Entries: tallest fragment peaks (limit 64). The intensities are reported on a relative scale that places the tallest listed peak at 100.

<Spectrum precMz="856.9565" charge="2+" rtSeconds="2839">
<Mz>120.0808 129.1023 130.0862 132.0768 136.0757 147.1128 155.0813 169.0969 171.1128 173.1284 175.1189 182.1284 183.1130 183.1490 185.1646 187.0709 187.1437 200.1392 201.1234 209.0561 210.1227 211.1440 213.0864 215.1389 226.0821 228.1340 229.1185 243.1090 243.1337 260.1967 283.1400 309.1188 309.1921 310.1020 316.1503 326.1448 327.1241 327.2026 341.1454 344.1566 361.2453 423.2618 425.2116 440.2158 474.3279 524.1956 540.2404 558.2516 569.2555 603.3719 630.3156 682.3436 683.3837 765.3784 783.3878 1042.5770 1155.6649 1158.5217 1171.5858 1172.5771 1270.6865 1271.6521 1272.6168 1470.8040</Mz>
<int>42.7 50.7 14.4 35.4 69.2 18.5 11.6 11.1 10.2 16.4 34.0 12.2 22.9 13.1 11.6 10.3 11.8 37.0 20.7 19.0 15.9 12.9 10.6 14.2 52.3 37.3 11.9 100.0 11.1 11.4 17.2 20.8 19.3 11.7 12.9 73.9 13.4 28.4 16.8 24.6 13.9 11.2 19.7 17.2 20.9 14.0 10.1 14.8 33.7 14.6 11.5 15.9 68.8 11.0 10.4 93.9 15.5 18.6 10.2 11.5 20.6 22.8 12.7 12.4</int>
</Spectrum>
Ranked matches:
1) NQTVDIPENVEITLK	confident, 99%
Modified residues: none; Error: -0.5 ppm; Cleavages seen: 10 of 14; Measured neutral mass: 1711.898 Da; Order not shown by the fragments: N1-Q2, P7-V10
Assignments:
147.1128,y1
260.1967,y2
361.2453,y3
474.3279,y4
603.3719,y5
1042.5770,y9
1155.6649,y10
1270.6865,y11
1470.8040,y13
243.1090,b2
344.1566,b3
558.2516,b5
129.1023,y1-18
130.0862,y1-17
226.0821,b2-17
326.1448,b3-18
425.2116,b4-18
540.2404,b5-18
316.1503,internal TVD
341.1454,internal PEN
440.2158,internal PENV
569.2555,internal PENVE
682.3436,internal PENVEI

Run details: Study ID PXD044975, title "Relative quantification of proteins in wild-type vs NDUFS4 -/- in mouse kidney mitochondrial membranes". This sample is of Mus musculus origin. Recorded for this sample: material: kidney mitochondrial membranes; genotype: Ndufs4 knockout (-/-); health: Leigh syndrome model; time: age 4-5 weeks. Digestion enzyme: trypsin. MS2 spectra: HCD, acquired on Q Exactive HF.